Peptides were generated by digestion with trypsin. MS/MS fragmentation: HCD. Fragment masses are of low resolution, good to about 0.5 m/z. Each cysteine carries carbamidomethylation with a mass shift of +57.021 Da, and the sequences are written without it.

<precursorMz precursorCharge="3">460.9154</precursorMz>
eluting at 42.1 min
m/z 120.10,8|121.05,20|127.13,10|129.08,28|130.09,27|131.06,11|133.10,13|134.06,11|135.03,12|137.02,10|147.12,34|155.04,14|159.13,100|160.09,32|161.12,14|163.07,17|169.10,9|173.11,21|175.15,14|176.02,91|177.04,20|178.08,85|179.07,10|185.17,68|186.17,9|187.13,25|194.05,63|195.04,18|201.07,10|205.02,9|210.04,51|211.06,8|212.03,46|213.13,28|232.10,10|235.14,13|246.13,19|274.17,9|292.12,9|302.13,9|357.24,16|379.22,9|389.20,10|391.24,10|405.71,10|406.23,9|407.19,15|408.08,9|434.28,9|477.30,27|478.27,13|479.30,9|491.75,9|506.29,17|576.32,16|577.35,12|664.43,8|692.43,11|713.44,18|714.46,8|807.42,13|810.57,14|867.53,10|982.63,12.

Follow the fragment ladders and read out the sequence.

The precursor sits at m/z 460.9154 with charge 3+, so the neutral mass is 1379.724 Da.

y series | from C-terminus | start H2O + H+ (19.018):
y1 147.12: +128.10 = K/Q
y2 246.13: +99.01 = V
y3 406.23: +160.10 = C(+57.02)
y4 477.30: +71.07 = A
y5 576.32: +99.02 = V
y6 713.44: +137.12 = H
y7 810.57: +97.13 = P
y8 867.53: +56.96 = G
y9 982.63: +115.10 = D
The gap from the last y ion to the whole peptide (MH+) is 398.10, which corresponds to a gap of unknown composition

Combined: (398.10 Da)DGPHVACV(K/Q). These steps give only the mass of each gap.

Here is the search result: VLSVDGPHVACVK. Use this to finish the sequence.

398.10: VLSV, 398.253 by calculation
Peptide mass: 1379.723 Da (calculated).

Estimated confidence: high
Fragment assignments:
* 129.08 = y1-H2O
* 147.12 = y1
* 185.17 = a2
* 246.13 = y2
* 357.24 = y6(2+)
* 389.20 = y3-NH3
* 405.71 = y7(2+)
* 406.23 = y3
* 434.28 = y8(2+)
* 477.30 = y4
* 491.75 = y9(2+)
* 576.32 = y5
* 713.44 = y6
* 714.46 = y6 iso1
* 810.57 = y7
* 867.53 = y8
* 982.63 = y9